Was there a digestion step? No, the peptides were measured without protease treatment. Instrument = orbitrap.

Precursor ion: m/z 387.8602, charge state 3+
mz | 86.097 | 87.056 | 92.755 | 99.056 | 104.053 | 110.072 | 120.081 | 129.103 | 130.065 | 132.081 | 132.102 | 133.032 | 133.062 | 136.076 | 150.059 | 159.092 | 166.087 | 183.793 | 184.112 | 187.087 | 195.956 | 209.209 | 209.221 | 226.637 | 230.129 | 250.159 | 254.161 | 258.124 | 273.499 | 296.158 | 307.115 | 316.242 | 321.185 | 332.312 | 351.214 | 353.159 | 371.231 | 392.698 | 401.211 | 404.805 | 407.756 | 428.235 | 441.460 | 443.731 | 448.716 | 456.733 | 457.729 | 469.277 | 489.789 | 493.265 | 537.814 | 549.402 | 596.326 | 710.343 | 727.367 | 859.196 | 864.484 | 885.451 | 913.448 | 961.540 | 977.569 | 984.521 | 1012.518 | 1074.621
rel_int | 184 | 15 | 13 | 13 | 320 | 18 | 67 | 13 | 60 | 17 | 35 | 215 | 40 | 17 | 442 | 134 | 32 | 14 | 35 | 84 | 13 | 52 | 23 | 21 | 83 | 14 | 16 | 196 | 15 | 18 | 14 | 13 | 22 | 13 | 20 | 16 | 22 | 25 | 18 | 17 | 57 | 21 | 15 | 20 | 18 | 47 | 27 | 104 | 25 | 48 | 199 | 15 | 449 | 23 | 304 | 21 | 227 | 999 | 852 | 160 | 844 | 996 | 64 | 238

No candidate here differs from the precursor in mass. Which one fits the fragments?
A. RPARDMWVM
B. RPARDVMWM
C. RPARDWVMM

Option: A; peptide: RPARDMWVM.

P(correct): 99%
Fragment annotation: 885.451 = a7; 984.521 = a8; 913.448 = b7; 596.326 = b5; 150.059 = y1; 104.053 = immonium M; 727.367 = b6; 159.092 = immonium W; 1012.518 = b8; 710.343 = b6-NH3; 448.716 = b7-NH3^2; 254.161 = b2